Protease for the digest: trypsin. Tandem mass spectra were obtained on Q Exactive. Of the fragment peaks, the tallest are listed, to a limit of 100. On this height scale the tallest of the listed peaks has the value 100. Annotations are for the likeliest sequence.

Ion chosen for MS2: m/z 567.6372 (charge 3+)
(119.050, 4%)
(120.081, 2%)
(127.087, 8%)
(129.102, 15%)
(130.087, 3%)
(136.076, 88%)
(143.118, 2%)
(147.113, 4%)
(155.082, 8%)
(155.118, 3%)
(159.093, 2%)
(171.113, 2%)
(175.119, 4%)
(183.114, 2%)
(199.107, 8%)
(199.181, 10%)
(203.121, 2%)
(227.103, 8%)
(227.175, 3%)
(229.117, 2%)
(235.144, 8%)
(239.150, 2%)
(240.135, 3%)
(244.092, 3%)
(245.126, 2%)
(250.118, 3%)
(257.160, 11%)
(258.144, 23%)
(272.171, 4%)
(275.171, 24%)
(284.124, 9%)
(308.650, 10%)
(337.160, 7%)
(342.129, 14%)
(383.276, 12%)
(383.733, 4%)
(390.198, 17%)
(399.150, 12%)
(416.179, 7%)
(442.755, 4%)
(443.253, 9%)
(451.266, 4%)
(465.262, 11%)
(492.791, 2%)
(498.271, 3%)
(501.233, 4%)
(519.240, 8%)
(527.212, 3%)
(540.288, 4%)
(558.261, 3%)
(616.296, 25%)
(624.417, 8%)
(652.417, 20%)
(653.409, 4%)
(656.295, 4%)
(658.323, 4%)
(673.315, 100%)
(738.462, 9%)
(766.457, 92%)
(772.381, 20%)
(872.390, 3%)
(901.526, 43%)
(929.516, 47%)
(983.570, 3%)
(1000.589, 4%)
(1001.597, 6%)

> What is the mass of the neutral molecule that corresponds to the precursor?
1699.890 Da = 3 × (m/z − 1.00728).

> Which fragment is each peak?
- 147.113: y1 +K
- 275.171: y2 +Q
- 390.198: y3 +D
- 519.240: y4 +E
- 616.296: y5 +P
- 308.650: y5²⁺
- 673.315: y6 +G
- 337.160: y6²⁺
- 772.381: y7 +V
- 227.175: b2 +II
- 383.276: b3 +R
- 652.417: b6 +PTA
- 766.457: b7 +N
- 383.733: b7²⁺
- 929.516: b8 +Y
- 465.262: b8²⁺
- 129.102: y1-H2O
- 130.087: y1-NH3
- 257.160: y2-H2O
- 258.144: y2-NH3
- 501.233: y4-H2O
- 656.295: y6-NH3
- 199.181: a2
- 624.417: a6
- 738.462: a7
- 901.526: a8
- 127.087: internal GP-CO
- 155.082: internal GP
- 171.113: internal PT-CO
- 199.107: internal PT
- 227.103: internal PE
- 244.092: internal DQ
- 284.124: internal GPE
- 342.129: internal PED
- 399.150: internal GPED
- 136.076: immonium Y

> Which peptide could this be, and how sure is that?
IIRPTANYVGPEDQK
Probability correct: 0.99
Lower-ranked matches: n/a

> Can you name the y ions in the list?
y1, y2, y3, y4, y5, y6 and y7.

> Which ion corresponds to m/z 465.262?
The signal at m/z 465.262 corresponds to b8²⁺, namely the first 8 residues (IIRPTANY), charge 2+.

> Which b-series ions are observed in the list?
b2, b3, b6, b7 and b8.